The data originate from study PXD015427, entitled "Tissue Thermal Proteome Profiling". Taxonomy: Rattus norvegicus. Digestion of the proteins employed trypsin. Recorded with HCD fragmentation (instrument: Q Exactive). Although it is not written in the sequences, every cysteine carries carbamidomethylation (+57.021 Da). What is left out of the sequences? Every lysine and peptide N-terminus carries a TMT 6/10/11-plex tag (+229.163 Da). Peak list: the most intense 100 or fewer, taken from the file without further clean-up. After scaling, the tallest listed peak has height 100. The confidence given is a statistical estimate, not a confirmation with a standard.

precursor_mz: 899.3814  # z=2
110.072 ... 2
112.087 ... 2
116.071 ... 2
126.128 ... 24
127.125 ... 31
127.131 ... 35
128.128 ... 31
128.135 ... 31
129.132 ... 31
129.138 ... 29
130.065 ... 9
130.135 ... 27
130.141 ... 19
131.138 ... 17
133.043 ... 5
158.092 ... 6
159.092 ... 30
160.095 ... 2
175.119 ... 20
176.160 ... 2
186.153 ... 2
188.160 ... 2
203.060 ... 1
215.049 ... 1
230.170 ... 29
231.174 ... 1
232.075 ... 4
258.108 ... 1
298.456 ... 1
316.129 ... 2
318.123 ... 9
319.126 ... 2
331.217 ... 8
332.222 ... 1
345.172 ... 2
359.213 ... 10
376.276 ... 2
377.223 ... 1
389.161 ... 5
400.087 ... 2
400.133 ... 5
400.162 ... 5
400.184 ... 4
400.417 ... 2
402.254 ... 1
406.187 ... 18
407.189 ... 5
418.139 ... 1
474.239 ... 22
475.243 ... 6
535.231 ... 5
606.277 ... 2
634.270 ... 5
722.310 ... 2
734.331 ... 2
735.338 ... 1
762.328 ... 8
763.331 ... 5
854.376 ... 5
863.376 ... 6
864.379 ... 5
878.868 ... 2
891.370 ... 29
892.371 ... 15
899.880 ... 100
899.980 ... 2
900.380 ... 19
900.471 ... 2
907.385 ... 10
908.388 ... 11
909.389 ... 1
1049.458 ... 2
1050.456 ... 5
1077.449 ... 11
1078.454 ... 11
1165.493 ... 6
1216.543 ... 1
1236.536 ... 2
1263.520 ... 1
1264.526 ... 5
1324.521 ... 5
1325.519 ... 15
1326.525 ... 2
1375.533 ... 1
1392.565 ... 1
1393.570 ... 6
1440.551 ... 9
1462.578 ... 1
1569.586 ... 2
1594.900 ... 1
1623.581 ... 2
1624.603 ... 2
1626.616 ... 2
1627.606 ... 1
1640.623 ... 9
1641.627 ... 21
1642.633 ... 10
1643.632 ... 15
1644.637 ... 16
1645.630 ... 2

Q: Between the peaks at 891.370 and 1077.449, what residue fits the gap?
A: Between the peaks lies a gap of 186.079, matching tryptophan (W), for which the residue mass is 186.079.

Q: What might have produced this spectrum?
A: EDCQEWWEACR
P(correct): 99%

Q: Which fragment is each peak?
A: 112.087 R-NH3 immonium, 126.128 tag reporter, 127.125 tag reporter, 127.131 tag reporter, 128.128 tag reporter, 128.135 tag reporter, 129.132 tag reporter, 129.138 tag reporter, 130.135 tag reporter, 130.141 tag reporter, 131.138 tag reporter, 133.043 C(cam) immonium, 158.092 y1-NH3, 159.092 W immonium, 160.095 W immonium iso1, 175.119 y1, 230.170 whole tag, 231.174 whole tag iso1, 232.075 internal AC, 258.108 internal QE, 316.129 internal EW, 318.123 y2-NH3, 319.126 y2-NH3 iso1, 331.217 a1, 332.222 a1 iso1, 359.213 b1, 389.161 y3-NH3, 406.187 y3, 407.189 y3 iso1, 418.139 internal CQE, 474.239 b2, 475.243 b2 iso1, 535.231 y4, 606.277 a3, 634.270 b3, 734.331 a4, 735.338 a4 iso1, 762.328 b4, 763.331 b4 iso1, 863.376 a5, 864.379 a5 iso1, 891.370 b5, 892.371 b5 iso1, 907.385 y6, 908.388 y6 iso1, 909.389 y6 iso2, 1049.458 a6, 1077.449 b6, 1078.454 b6 iso1, 1263.520 b7, 1324.521 y9, 1375.533 b8-NH3, 1392.565 b8